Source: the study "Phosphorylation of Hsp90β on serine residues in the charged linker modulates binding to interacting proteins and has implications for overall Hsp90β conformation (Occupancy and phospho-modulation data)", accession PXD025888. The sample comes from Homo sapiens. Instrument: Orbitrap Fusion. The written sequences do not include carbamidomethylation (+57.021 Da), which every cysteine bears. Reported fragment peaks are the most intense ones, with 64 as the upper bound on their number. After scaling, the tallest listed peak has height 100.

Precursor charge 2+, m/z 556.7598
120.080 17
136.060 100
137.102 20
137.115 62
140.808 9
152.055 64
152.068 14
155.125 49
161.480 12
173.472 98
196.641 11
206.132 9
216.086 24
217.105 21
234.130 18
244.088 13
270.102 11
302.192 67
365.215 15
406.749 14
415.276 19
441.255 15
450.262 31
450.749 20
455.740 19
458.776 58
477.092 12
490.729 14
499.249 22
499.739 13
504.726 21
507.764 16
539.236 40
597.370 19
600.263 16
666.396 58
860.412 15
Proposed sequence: NK[+8.0142]S[+79.9663]S[+79.9663]LLFK[+8.0142] [99%]
Molecular formula: C31[13C]12H75N7[15N]4O18P2 | Calculated monoisotopic mass: 1111.5051 Da | Precursor error: -0.0 ppm | Share of listed intensity explained: 34% | Backbone bonds with an ion: 4 of 7 | Protein: Folliculin-interacting protein 1 (FNIP1, Q8TF40) | Observed mass: 1111.505 Da | Order not fixed by the main ion series: K2-L5
Labelled peaks:
m/z 155.13: y1 +K[+8.0142]
m/z 302.19: y2 +F
m/z 415.28: y3 +L
m/z 499.74: y7^2
m/z 137.12: y1-18
m/z 597.37: y5-98
m/z 450.75: y7-98^2
m/z 490.73: y7-18^2
m/z 234.13: b2-17
m/z 244.09: b4-98^2
m/z 600.26: b5-98
m/z 860.41: b7-98
m/z 507.76: p-98^2
m/z 120.08: imm. F